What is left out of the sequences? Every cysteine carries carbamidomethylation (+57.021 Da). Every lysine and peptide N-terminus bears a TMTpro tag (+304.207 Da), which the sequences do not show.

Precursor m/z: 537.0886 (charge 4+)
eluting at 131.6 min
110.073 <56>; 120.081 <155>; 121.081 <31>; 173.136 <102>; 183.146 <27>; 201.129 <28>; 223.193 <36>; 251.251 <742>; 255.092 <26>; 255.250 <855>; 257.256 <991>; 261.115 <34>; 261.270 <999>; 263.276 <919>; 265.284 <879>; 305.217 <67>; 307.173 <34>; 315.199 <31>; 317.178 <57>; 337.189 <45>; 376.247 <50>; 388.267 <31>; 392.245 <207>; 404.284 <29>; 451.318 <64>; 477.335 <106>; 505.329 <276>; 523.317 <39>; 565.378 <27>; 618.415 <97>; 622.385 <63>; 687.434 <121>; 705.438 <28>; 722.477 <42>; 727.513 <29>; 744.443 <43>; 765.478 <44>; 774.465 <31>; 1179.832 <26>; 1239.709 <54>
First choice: SLLSSLDELKK
Confidence: 90%
Lower-ranked matches: none
Mods: only the fixed ones | Chemical formula: C78[13C]21H172N16[15N]6O28 | Calculated mass: 2144.3238 Da | Precursor mass error: +0.7 ppm | Explained intensity: 12% | Cleavages seen: 5 of 10 | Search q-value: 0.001 | Neutral mass: 2144.325 Da | Stretches of unproven order: S5-K10
Assigned peaks: [(392.245, "b1"), (451.318, "y1"), (477.335, "a2"), (505.329, "b2"), (618.415, "b3"), (687.434, "b4-H2O"), (705.438, "b4"), (774.465, "b5-H2O")]

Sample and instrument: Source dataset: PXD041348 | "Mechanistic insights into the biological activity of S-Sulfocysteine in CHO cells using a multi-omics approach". The sample comes from Cricetulus griseus. Sample details: run type: fraction series; strain: CHO-K1 GS; material: cells; extract: tryptic peptides, high pH reversed-phase fraction; fraction: fraction 4. The protease here was trypsin. The measurements were made on timsTOF Pro.